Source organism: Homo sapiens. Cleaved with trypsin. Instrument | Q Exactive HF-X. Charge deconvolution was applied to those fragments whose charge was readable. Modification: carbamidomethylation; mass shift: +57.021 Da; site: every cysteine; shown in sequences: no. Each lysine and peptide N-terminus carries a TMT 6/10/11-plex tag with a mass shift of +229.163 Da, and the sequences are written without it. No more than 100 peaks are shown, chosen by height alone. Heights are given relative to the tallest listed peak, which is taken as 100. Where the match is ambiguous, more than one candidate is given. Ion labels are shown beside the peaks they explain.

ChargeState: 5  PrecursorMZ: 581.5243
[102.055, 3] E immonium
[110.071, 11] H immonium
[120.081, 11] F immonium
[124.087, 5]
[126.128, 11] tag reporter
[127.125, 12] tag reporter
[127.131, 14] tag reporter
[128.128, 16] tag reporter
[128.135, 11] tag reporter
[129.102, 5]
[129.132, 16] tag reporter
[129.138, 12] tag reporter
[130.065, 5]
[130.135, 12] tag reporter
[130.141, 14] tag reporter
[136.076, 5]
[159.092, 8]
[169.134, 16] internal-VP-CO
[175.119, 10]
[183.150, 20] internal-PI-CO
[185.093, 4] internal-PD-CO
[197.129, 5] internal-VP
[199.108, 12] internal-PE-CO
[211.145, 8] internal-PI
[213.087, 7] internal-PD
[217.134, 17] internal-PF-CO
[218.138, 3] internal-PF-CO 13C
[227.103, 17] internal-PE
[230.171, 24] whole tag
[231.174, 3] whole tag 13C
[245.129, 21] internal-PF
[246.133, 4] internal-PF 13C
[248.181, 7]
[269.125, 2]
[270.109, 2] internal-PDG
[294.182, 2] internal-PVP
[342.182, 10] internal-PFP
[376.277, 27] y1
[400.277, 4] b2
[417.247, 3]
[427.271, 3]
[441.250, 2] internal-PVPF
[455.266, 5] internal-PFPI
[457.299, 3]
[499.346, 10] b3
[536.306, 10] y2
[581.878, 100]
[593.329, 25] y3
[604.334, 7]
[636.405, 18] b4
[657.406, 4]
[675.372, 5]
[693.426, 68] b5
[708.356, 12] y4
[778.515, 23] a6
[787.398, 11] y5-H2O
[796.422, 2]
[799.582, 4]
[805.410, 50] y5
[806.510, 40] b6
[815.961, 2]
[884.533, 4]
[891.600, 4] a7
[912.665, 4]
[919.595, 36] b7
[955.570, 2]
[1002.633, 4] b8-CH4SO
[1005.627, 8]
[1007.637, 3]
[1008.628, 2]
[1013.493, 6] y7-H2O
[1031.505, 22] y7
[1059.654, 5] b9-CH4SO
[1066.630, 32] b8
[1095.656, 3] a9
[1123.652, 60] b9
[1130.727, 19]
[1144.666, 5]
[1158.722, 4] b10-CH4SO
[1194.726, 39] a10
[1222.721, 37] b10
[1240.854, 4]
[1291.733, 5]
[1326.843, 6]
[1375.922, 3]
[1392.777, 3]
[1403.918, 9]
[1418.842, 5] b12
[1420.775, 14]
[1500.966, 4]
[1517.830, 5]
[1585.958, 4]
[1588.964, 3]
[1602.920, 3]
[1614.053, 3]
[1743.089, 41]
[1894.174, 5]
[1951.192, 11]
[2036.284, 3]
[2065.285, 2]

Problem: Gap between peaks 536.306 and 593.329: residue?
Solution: Observed difference: 57.023. Matching residue: glycine (G). Residue mass: 57.021.

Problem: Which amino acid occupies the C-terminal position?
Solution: K = lysine.

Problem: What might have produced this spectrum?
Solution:
* AVVHGILM[+15.9949]GVPVPFPIPEPDGCK: 99%

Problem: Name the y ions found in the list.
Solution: y1, y2, y3, y4, y5 and y7.

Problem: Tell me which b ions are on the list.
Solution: b2, b3, b4, b5, b6, b7, b8, b9, b10 and b12.

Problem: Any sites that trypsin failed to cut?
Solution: No, none.

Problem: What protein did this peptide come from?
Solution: NPC intracellular cholesterol transporter 2 (NPC2, P61916), residues 72 to 94.